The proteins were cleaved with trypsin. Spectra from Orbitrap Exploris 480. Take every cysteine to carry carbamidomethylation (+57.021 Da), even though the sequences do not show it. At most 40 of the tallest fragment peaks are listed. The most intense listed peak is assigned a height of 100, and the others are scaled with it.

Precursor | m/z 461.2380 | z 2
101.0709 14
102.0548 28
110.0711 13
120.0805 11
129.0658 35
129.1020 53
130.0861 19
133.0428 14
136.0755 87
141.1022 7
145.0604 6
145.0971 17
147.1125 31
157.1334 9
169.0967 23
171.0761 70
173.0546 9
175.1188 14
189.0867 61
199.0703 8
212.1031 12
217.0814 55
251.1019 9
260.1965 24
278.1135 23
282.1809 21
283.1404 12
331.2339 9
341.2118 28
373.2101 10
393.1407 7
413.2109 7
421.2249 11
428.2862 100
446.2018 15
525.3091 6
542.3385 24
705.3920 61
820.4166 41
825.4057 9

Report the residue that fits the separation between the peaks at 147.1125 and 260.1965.
Gap of 113.0840 observed, consistent with residue mass 113.0841 for leucine or isoleucine (L/I).

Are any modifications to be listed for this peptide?
No.

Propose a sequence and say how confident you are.
TDYNPALK
Estimated confidence: 99%
Close rivals: none

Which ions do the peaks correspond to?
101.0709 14 ?
102.0548 28 ?
110.0711 13 ?
120.0805 11 ?
129.0658 35 ?
129.1020 53 y1-H2O
130.0861 19 y1-NH3
133.0428 14 ?
136.0755 87 immonium Y
141.1022 7 int(PA-CO)
145.0604 6 ?
145.0971 17 ?
147.1125 31 y1
157.1334 9 ?
169.0967 23 int(PA)
171.0761 70 ?
173.0546 9 ?
175.1188 14 ?
189.0867 61 a2
199.0703 8 b2-H2O
212.1031 12 int(NP)
217.0814 55 b2
251.1019 9 ?
260.1965 24 y2
278.1135 23 int(YN)
282.1809 21 int(PAL)
283.1404 12 int(NPA)
331.2339 9 y3
341.2118 28 ?
373.2101 10 ?
393.1407 7 int(DYN)
413.2109 7 ?
421.2249 11 ?
428.2862 100 y4
446.2018 15 int(YNPA)
525.3091 6 ?
542.3385 24 ?
705.3920 61 y6
820.4166 41 y7
825.4057 9 ?